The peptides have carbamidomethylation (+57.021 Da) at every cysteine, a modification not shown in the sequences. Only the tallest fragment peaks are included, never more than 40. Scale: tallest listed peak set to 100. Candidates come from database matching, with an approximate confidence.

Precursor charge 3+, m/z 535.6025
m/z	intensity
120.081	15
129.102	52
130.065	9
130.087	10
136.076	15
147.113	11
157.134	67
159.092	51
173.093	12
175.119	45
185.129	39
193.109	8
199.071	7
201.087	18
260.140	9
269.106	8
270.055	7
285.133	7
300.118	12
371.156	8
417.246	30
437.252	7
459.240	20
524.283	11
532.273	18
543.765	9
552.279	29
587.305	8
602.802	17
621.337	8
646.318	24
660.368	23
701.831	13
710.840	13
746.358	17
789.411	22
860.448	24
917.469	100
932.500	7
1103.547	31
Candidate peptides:
- LAESTWGAEKDIER	0.99
Elemental formula: C69H109N19O25 | Monoisotopic mass: 1603.7842 Da | Explained intensity: 74% | Bonds covered: 12 of 13 | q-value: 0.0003
Explained peaks:
120.081	15	unassigned
129.102	52	unassigned
130.065	9	unassigned
130.087	10	unassigned
136.076	15	unassigned
147.113	11	unassigned
157.134	67	a2
159.092	51	immonium W
173.093	12	AE-CO internal
175.119	45	y1
185.129	39	b2
193.109	8	unassigned
199.071	7	unassigned
201.087	18	AE internal
260.140	9	unassigned
269.106	8	unassigned
270.055	7	unassigned
285.133	7	unassigned
300.118	12	unassigned
371.156	8	unassigned
417.246	30	y3
437.252	7	unassigned
459.240	20	y8²⁺
524.283	11	unassigned
532.273	18	y4
543.765	9	y9-NH3²⁺
552.279	29	y9²⁺
587.305	8	unassigned
602.802	17	y10²⁺
621.337	8	unassigned
646.318	24	y11²⁺
660.368	23	y5
701.831	13	y12-H2O²⁺
710.840	13	y12²⁺
746.358	17	y13²⁺
789.411	22	y6
860.448	24	y7
917.469	100	y8
932.500	7	unassigned
1103.547	31	y9

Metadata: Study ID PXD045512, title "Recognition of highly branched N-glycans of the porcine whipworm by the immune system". The analysed material came from Trichuris suis. The sample was digested using trypsin. Acquisition instrument: Q Exactive.